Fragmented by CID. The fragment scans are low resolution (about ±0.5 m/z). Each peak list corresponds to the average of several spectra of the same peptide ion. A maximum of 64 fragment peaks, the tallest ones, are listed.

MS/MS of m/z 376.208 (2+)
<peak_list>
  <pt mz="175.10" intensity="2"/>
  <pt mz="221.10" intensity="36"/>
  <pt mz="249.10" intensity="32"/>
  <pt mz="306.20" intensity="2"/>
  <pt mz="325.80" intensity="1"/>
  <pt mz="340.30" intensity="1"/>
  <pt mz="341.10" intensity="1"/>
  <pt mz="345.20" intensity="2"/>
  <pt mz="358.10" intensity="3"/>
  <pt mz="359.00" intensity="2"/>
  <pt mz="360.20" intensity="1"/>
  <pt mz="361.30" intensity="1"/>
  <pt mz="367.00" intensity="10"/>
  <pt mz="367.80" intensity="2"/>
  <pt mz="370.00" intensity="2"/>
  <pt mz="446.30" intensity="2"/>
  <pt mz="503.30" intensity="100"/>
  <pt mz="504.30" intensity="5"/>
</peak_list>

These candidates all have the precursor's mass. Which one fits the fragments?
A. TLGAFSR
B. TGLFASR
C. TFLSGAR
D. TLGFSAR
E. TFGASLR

E
Counting the matched b and y ions gives 2 for A, 2 for B, 4 for C, 2 for D and 6 for E.

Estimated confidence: 98%
Fragment assignments:
175.10,y1
221.10,a2
249.10,b2
306.20,b3
367.00,precursor-H2O++
503.30,y5
504.30,y5 isotope